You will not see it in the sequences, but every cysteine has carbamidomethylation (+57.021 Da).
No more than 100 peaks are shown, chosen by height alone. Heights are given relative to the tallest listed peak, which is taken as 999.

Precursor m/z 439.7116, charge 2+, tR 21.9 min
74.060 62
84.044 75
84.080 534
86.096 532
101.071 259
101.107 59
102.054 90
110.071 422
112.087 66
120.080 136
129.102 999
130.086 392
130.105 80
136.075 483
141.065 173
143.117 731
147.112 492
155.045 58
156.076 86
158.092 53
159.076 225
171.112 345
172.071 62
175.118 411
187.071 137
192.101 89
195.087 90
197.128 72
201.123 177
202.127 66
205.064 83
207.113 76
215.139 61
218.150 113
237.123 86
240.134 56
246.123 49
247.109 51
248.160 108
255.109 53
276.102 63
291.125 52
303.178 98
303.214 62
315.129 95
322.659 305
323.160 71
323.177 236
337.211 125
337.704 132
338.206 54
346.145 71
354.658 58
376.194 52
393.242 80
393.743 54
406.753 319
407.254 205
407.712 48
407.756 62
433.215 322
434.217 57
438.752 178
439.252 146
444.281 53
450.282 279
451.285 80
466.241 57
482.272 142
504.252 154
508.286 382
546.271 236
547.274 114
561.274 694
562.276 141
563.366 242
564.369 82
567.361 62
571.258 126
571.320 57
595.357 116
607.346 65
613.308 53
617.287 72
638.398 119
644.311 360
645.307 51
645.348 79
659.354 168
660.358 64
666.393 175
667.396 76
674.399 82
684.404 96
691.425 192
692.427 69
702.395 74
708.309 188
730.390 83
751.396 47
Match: GIM[Oxidation]GAGSNR (prob. 99%)
PTMs: oxidation on M3
Precursor error: +1.2 ppm
Explained intensity: 29%
Fragment matches:
a2	143.117
y6	561.274
imm. L/I	86.096
y1	175.118
y7-CH4SO	644.311
b2	171.112
y4	433.215
y7-CH4SO++	322.659
y7	708.309
y5	504.252
y6 isotope	562.276
y7-CH4SO++ isotope	323.160
y7-NH3++	346.145
imm. R-NH3	112.087
internal-M[Oxidation]GA	276.102
y7++	354.658
y4 isotope	434.217
y1-NH3	158.092
y3	376.194
prec-CH4SO++	407.712
Probably co-isolated: GEQIFKR, 2+, precursor 439.25. Ions: b2 187.071, y2 303.214, b3 315.129, y3 450.282, y4 563.366, y5 691.425

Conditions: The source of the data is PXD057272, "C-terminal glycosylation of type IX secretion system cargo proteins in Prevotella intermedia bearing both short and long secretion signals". Species of origin: Prevotella intermedia ATCC 25611 = DSM 20706. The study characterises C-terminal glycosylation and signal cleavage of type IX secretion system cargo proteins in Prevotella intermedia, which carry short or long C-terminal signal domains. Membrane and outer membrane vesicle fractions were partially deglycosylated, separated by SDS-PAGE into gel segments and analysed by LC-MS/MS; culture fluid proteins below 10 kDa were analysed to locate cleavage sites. Sample conditions: strain: ATCC 25611; medium: brain-heart infusion and tryptic soy broth with hemin, vitamin K and cysteine; time: 24 h growth. The digestion used trypsin. Instrument: Orbitrap Fusion Lumos.